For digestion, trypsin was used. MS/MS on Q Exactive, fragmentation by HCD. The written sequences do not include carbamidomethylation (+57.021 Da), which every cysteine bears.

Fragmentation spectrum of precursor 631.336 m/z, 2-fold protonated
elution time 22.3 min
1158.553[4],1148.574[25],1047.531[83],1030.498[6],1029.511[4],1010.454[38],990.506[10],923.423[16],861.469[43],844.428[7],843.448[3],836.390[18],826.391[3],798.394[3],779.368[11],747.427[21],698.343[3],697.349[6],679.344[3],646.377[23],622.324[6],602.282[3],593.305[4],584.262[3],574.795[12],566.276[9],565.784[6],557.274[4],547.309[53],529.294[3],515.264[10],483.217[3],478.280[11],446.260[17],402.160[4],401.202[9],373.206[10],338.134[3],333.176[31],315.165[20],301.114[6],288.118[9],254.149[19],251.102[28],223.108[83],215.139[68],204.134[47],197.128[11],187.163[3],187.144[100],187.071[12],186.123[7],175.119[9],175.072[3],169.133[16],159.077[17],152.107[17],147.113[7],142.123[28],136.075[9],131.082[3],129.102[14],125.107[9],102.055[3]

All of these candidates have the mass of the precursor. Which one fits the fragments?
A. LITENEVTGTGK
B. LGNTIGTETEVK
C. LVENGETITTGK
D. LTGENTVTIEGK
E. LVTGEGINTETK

D, which is LTGENTVTIEGK. Count the b and y ions that match: 4 for A, 3 for B, 4 for C, 14 for D and 3 for E.

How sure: 99%
Labelled peaks: 102.055 (imm E), 129.102 (y1-H2O+), 131.082 (internal TG-CO), 147.113 (y1+), 159.077 (internal TG), 186.123 (y2-H2O+), 187.071 (internal GE), 187.144 (a2+), 197.128 (b2-H2O+), 204.134 (y2+), 215.139 (b2+), 254.149 (b3-H2O+), 288.118 (internal TGE), 301.114 (internal GEN), 315.165 (y3-H2O+), 333.176 (y3+), 373.206 (a4+), 401.202 (b4+), 402.160 (internal TGEN), 446.260 (y4+), 515.264 (y10-H2O++), 529.294 (y5-H2O+), 547.309 (y5+), 565.784 (y11-H2O++), 566.276 (y11-NH3++), 574.795 (y11++), 622.324 (precursor-H2O++), 646.377 (y6+), 697.349 (b7-H2O+), 747.427 (y7+), 798.394 (b8-H2O+), 861.469 (y8+), 990.506 (y9+), 1030.498 (y10-NH3+), 1047.531 (y10+), 1148.574 (y11+)